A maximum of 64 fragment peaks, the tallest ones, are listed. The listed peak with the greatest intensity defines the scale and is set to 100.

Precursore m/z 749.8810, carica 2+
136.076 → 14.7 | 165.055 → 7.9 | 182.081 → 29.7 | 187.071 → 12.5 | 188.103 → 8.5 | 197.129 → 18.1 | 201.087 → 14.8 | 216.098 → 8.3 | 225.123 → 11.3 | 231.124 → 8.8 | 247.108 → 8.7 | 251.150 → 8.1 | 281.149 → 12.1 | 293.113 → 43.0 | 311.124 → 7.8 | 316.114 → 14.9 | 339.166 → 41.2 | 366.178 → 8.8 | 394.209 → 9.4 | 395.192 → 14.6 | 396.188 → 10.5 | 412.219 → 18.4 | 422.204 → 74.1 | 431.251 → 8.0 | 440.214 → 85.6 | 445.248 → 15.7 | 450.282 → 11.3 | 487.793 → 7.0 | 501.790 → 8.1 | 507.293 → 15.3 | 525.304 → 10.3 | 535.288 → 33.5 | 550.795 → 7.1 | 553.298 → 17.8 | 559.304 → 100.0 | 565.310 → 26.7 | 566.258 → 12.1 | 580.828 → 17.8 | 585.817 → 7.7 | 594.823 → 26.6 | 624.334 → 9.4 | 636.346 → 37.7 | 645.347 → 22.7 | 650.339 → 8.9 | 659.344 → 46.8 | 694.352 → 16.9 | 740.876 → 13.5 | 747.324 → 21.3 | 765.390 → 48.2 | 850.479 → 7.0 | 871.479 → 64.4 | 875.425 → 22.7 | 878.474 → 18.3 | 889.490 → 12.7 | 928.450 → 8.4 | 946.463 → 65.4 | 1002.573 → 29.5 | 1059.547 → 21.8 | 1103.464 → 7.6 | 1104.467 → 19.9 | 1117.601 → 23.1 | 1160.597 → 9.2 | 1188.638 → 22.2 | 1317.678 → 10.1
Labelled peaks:
- 182.081: y1
- 311.124: y2
- 747.324: y6
- 875.425: y7
- 946.463: y8
- 1059.547: y9
- 1160.597: y10
- 225.123: b2
- 339.166: b3
- 440.214: b4
- 553.298: b5
- 624.334: b6
- 889.490: b8
- 445.248: b8(2+)
- 1002.573: b9
- 501.790: b9(2+)
- 1117.601: b10
- 559.304: b10(2+)
- 1188.638: b11
- 594.823: b11(2+)
- 1317.678: b12
- 659.344: b12(2+)
- 293.113: y2-H2O
- 928.450: y8-H2O
- 422.204: b4-H2O
- 535.288: b5-H2O
- 871.479: b8-H2O
- 550.795: b10-NH3(2+)
- 585.817: b11-H2O(2+)
- 650.339: b12-H2O(2+)
- 197.129: a2
- 412.219: a4
- 525.304: a5
- 740.876: p-H2O(2+)
- 187.071: int(DA)
- 188.103: int(NT-CO)
- 201.087: int(AE)
- 216.098: int(NT)
- 251.150: int(HI)
- 316.114: int(DAE)
- 366.178: int(HID)
- 450.282: int(IAKH)
- 136.076: immonium Y
Call: (pyro)-QLNTIAKHIDAEY, 99%
Modified residues: cyclisation to pyroglutamate on the N-terminus
Elemental formula: C67H103N17O22
Matched intensity: 76%
Bonds covered: 11 of 12
Species: Homo sapiens
Neutral mass: 1497.747 Da
Order not fixed by the main ion series: Q1-L2

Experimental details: The sample derives from Homo sapiens. Recorded for this sample: extract: HLA-I bound peptides (immunoprecipitation). No enzymatic digestion preceded the measurement of these peptides. Fragmentation: HCD; instrument: Orbitrap Fusion Lumos.